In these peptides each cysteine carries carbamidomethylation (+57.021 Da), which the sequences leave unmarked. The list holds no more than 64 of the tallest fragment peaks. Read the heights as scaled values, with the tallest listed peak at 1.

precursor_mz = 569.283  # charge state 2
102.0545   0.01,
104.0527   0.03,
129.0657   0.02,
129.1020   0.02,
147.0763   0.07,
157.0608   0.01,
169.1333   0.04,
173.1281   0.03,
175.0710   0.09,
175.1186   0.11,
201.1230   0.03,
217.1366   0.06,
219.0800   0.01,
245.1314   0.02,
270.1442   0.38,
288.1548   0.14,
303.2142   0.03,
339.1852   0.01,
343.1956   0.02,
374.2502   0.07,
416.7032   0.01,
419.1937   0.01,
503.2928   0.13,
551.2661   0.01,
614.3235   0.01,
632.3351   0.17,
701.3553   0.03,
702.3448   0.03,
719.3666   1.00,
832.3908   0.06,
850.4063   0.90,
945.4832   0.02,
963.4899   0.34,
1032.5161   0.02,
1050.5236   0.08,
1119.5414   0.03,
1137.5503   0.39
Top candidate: SSLMSEEAKR
Match confidence: 99%
Theoretical neutral mass: 1136.5496 Da; Bonds covered: 9 of 9; Residues whose order the peaks leave open: none
Assigned peaks: {"175.1186": "y_1", "303.2142": "y_2", "374.2502": "y_3", "503.2928": "y_4", "632.3351": "y_5", "719.3666": "y_6", "850.4063": "y_7", "963.4899": "y_8", "1050.5236": "y_9", "175.0710": "b_2", "288.1548": "b_3", "419.1937": "b_4", "614.3235": "y_5-H2O", "701.3553": "y_6-H2O", "702.3448": "y_6-NH3", "832.3908": "y_7-H2O", "416.7032": "y_7-H2O 2+", "945.4832": "y_8-H2O", "1032.5161": "y_9-H2O", "157.0608": "b_2-H2O", "270.1442": "b_3-H2O", "147.0763": "a_2", "1137.5503": "prec", "173.1281": "internal-SL-CO", "201.1230": "internal-SL", "217.1366": "internal-LM-CO", "219.0800": "internal-MS", "245.1314": "internal-LM", "102.0545": "E immonium", "104.0527": "M immonium"}

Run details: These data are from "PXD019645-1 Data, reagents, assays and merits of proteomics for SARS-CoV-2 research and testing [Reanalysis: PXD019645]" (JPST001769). The peptides come from proteins digested with trypsin. Spectrometer: Orbitrap Fusion Lumos.